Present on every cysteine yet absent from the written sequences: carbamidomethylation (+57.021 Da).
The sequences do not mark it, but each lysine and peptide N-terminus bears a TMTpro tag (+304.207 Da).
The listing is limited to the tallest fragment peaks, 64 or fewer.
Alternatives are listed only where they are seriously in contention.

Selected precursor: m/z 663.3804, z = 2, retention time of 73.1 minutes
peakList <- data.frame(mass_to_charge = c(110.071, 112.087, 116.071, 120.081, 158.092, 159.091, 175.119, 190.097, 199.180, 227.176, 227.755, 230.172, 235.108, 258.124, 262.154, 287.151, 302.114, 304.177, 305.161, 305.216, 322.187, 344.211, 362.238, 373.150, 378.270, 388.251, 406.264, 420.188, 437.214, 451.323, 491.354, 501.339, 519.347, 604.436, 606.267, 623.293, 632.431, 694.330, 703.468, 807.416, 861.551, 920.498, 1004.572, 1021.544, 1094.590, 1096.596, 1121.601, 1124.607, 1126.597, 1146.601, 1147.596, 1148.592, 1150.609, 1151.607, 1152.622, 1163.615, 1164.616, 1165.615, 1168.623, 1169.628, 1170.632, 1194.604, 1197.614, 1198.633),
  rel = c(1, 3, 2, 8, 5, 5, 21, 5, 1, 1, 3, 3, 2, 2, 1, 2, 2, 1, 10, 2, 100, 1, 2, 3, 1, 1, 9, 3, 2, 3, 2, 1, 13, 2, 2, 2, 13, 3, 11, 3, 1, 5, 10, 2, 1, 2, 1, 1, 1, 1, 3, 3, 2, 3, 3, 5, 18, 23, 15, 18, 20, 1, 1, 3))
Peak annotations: 175.119 [y1 +R], 322.187 [y2 +F], 437.214 [y3 +D], 623.293 [y4 +W], 694.330 [y5 +A], 807.416 [y6 +I], 920.498 [y7 +I], 406.264 [b1 +T], 519.347 [b2 +I], 632.431 [b3 +I], 703.468 [b4 +A], 1004.572 [b6 +WD], 158.092 [y1-NH3], 304.177 [y2-H2O], 305.161 [y2-NH3], 420.188 [y3-NH3], 606.267 [y4-NH3], 501.339 [b2-H2O], 378.270 [a1], 491.354 [a2], 604.436 [a3], 199.180 [int II-CO], 227.176 [int II], 258.124 [int AW], 302.114 [int WD], 373.150 [int AWD], 112.087 [imm(R-NH3)], 120.081 [imm(F)], 159.091 [imm(W)], 305.216 [tag ion]
Candidates:
- TIIAWDFR	very high, 99%
Modified residues: only the fixed ones | Chemical formula: C57[13C]7H97N13[15N]2O15 | Calculated mass: 1324.7464 Da | Bonds covered: 7 of 7 | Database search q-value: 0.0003 | Source protein: WD repeat-containing protein 25 (WDR25, Q64LD2) | Protein positions: 406-413 | Precursor neutral mass: 1324.746 Da

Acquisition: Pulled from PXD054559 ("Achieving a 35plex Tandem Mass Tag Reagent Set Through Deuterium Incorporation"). The sample was obtained from Homo sapiens. The sample: material: cells. Peptides were produced with trypsin as the protease. How were the ions fragmented? By HCD.